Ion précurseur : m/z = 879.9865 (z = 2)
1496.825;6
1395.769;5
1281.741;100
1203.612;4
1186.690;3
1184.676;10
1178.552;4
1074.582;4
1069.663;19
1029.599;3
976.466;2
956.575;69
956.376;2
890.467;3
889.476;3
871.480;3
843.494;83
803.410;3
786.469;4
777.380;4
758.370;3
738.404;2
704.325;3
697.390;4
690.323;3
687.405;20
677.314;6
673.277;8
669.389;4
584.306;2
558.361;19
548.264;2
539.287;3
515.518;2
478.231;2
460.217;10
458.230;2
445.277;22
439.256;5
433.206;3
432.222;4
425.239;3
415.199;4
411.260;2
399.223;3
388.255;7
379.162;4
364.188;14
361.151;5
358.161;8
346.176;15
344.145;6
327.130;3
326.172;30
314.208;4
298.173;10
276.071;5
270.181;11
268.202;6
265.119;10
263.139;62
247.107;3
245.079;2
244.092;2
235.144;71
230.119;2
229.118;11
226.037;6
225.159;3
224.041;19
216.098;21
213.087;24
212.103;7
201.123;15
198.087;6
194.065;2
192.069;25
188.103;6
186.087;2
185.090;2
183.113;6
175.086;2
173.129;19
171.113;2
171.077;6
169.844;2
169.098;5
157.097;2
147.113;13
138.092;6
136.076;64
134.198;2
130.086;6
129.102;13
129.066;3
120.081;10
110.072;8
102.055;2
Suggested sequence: VYTNPDIIGVEIGGALK, probability 0.99
Modified residues: none | Chemical formula: C80H131N19O25 | Calculated monoisotopic mass: 1757.9564 Da | Intensity explained: 77% | Bond coverage: 13 of 16 | Protein match: Glycerol-3-phosphate dehydrogenase [NAD(P)+] (gpsA, P46919) | Position in protein: 176-192 | Protein's organism: Bacillus subtilis
Peak labels:
147.113: y1
388.255: y4
445.277: y5
558.361: y6
687.405: y7
786.469: y8
843.494: y9
956.575: y10
1069.663: y11
1184.676: y12
1281.741: y13
1395.769: y14
1496.825: y15
263.139: b2
364.188: b3
478.231: b4
129.102: y1-H2O
130.086: y1-NH3
314.208: y3-NH3
669.389: y7-H2O
346.176: b3-H2O
460.217: b4-H2O
673.277: b6-NH3
235.144: a2
871.480: precursor-NH3(2+)
129.066: int. GA
157.097: int. GV
171.113: int. IG
185.090: int. PD-CO
186.087: int. GGA
188.103: int. TN-CO
198.087: int. TN-H2O
201.123: int. DI-CO
212.103: int. NP
213.087: int. PD
216.098: int. TN
229.118: int. DI
247.107: int. YT-H2O
265.119: int. YT
270.181: int. IGV
326.172: int. PDI
327.130: int. NPD
361.151: int. YTN-H2O
379.162: int. YTN
399.223: int. DIIG
439.256: int. PDII
102.055: E immonium
136.076: Y immonium

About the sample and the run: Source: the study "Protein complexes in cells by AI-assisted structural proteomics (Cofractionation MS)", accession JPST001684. Material from Bacillus subtilis subsp. subtilis str. 168 was analysed. Conditions of this sample: strain: 168. Enzyme: trypsin. The mass spectrometer was Q Exactive.